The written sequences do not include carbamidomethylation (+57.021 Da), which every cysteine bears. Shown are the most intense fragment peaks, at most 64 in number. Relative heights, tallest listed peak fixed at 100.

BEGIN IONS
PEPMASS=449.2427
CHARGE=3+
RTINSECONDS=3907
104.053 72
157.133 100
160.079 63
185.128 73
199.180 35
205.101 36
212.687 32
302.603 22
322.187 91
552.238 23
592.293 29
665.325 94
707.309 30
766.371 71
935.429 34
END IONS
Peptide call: LALIDLDCREK
Match confidence: high, 90%
Modified residues: only the fixed ones
Matched intensity: 33%
Backbone bonds with an ion: 4 of 10
Precursor neutral mass: 1344.706 Da
Matched peaks:
y4	592.29
y5	707.31
y7	935.43
b2	185.13
a2	157.13

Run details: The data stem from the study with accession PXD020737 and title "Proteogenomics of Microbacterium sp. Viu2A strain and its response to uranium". The sample originates from Microbacterium sp. The sample: strain: Viu2A. Protease: trypsin. Instrument of acquisition: Q Exactive HF.